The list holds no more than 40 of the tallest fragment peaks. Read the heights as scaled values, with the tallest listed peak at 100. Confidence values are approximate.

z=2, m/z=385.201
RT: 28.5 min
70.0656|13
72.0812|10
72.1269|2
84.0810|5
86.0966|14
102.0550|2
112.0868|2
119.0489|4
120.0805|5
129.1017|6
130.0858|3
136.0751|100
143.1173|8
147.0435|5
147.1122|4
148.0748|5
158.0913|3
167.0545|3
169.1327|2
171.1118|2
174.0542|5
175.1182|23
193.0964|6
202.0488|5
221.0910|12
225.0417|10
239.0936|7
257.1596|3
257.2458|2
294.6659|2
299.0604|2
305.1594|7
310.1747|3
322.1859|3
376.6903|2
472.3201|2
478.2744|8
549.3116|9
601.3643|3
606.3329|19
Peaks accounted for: y1 +R = 175.1182 | y2 +F = 322.1859 | y4 +GV = 478.2744 | y5 +A = 549.3116 | y6 +G = 606.3329 | b2 +YG = 221.0910 | y1-NH3 = 158.0913 | y2-NH3 = 305.1594 | a2 = 193.0964 | precursor-NH3++ = 376.6903 | Imm-V = 72.0812 | Imm-R-NH3 = 112.0868 | Imm-F = 120.0805 | Imm-Y = 136.0751
Sequences that fit: {"YGAGVFR": 0.99}
Calculated mass: 768.3919 Da
Intensity explained: 63%
Protein match: NADH-quinone oxidoreductase subunit B (nuoB, A0A0K2G6K9)
Position in protein: 61-67
Precursor neutral mass: 768.387 Da
Residues the ladder does not order: G4-V5

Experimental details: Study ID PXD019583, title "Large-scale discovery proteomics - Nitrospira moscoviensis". The sample analysed here came from Nitrospira moscoviensis. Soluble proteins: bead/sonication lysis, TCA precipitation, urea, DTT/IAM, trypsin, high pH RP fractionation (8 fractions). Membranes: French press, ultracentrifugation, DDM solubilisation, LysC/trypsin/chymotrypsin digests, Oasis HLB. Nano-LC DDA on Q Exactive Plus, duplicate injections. The sample: run type: fraction series; strain: M-1; genome: NZ_CP011801.1; material: cells; medium: NOB mineral salts medium with nitrite; setting: membrane bioreactor, steady state; extract: soluble protein fraction, high pH reversed-phase fractionated; fraction: high pH fraction 3. Proteolytic enzyme: trypsin.